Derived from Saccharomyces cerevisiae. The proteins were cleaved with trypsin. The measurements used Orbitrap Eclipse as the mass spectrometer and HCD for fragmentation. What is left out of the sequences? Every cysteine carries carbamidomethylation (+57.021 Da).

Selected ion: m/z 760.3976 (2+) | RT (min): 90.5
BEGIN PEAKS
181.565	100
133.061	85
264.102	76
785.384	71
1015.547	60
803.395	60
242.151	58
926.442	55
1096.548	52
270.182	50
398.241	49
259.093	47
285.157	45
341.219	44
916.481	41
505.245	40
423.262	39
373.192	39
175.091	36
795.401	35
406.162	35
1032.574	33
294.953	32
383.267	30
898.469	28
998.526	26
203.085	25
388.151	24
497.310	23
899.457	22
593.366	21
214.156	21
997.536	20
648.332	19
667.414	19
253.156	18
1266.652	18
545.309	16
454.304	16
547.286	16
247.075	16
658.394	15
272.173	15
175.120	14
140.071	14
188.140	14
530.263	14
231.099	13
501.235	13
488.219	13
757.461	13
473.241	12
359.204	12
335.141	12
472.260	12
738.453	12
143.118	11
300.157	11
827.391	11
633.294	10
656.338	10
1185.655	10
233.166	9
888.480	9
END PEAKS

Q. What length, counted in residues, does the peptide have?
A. The peptide is 12 residues long.

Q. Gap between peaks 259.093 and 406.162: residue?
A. A difference of 147.069 is observed; it matches phenylalanine (F), residue mass 147.068.

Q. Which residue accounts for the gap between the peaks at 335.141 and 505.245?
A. Taking the difference yields 170.104, in agreement with lysine (K) with acetylation, residue mass 170.106.

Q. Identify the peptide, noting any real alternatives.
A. EEFINK(+42.01)LVK(+42.01)AMN (strong)

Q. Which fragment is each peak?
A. {"133.061": "y_1", "264.102": "y_2", "785.384": "b_6-H2O", "1015.547": "b_8", "803.395": "b_6", "398.241": "int(INK(+42.01))", "259.093": "b_2", "341.219": "int(VK(+42.01)A)", "916.481": "b_7", "505.245": "y_4", "373.192": "int(K(+42.01)AM)", "406.162": "b_3", "383.267": "int(K(+42.01)LV)", "898.469": "b_7-H2O", "998.526": "b_8-NH3", "388.151": "b_3-H2O", "497.310": "int(NK(+42.01)LV)", "899.457": "b_7-NH3", "997.536": "b_8-H2O", "545.309": "int(FINK(+42.01))", "454.304": "int(LVK(+42.01)A)", "247.075": "y_2-NH3", "231.099": "a_2", "501.235": "b_4-H2O", "488.219": "y_4-NH3", "359.204": "y_6^2", "335.141": "y_3", "472.260": "int(VK(+42.01)AM)", "143.118": "K(ac) immonium", "633.294": "b_5", "1185.655": "b_9", "888.480": "a_7"}